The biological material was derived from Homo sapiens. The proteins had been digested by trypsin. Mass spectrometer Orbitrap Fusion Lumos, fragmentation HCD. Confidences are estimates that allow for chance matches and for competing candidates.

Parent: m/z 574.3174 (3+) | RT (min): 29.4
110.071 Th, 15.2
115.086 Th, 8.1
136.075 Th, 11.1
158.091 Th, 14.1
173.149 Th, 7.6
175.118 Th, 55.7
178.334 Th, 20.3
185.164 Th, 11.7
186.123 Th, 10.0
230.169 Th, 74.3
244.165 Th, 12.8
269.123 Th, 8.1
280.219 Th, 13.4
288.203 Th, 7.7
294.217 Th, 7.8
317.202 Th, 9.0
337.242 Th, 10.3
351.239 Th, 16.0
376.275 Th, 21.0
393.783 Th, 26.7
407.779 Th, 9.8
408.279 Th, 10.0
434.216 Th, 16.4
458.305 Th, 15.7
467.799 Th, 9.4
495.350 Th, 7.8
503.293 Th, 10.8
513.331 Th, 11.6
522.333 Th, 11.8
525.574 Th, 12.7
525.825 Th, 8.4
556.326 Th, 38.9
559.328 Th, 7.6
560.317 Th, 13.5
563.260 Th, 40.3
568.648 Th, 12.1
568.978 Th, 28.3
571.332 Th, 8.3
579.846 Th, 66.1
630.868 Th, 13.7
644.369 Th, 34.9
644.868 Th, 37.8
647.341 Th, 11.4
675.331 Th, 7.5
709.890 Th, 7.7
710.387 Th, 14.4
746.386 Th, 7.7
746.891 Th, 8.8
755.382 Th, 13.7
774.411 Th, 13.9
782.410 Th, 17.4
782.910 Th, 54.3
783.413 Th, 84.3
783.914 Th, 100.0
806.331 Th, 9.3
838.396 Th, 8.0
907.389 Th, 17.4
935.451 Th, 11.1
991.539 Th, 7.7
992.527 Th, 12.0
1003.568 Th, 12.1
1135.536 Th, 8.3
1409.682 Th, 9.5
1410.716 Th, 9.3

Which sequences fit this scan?
[TMT6plex]-K[TMT6plex]NLTQDEMQR (high, 99%)

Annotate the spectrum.
158.091 [y1-NH3]; 175.118 [y1]; 230.169 [whole tag]; 294.217 [b1++]; 351.239 [b2++]; 407.779 [b3++]; 408.279 [b3++ 13C]; 434.216 [y3]; 458.305 [b4++]; 513.331 [b5-H2O++]; 522.333 [b5++]; 563.260 [y4]; 568.648 [precursor-NH3+++]; 571.332 [b6-NH3++]; 579.846 [b6++]; 644.369 [b7++]; 644.868 [b7++ 13C]; 709.890 [b8++]; 907.389 [y7]

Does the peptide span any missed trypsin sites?
The sequence shows 1: after K1.